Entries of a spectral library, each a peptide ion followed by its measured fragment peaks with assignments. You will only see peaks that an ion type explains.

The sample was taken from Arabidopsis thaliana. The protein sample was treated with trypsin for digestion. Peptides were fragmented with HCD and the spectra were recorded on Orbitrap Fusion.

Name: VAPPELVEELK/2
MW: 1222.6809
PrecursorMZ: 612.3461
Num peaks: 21
86.0958 3 L/I immonium
129.1015 3 y1-H2O
130.0859 2 y1-NH3
143.1170 5 a2
147.1120 7 y1
169.0966 2 int. AP
171.1120 3 b2
227.1021 2 int. PE
260.1958 10 y2
340.1857 2 int. PEL
437.2360 3 int. PPEL
478.7672 18 y8 2+
527.2938 100 y9 2+
536.3045 4 int. PPELV
617.3486 2 y5
665.3469 3 int. PPELVE
697.3422 1 int. PELVEE
730.4319 3 y6
859.4714 4 y7
956.5267 22 y8
1053.5808 8 y9
Certainty: secure, 99%

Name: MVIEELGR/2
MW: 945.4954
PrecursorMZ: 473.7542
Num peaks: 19
86.0961 30 L/I immonium
104.0525 20 M immonium
175.1190 7 y1
185.1649 9 int. VI-CO
203.1212 98 a2
213.1597 3 int. VI
215.1149 4 y2-NH3
215.1386 7 int. IE-CO
231.1159 29 b2
232.1400 4 y2
243.1336 7 int. IE
328.1999 3 y3-NH3
345.2240 11 y3
358.6999 5 y6 2+
372.1769 5 int. IEE
585.2992 7 y5-H2O
603.3090 50 y5
716.3923 100 y6
815.4606 18 y7
Certainty: secure, 99%

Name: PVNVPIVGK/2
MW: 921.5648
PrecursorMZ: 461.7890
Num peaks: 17
129.1018 17 y1-H2O
147.1128 17 y1
169.1335 100 a2
183.1489 27 int. PI-CO
186.1243 17 y2-H2O
197.1284 33 b2
204.1341 40 y2
211.1438 27 int. PI
214.1190 16 int. VN
303.2028 31 y3
310.2131 25 int. VPI
311.1715 52 b3
382.2457 14 a4
410.2378 14 b4
513.3397 87 y5
726.4554 25 y7
825.5238 13 y8
Certainty: secure, 99%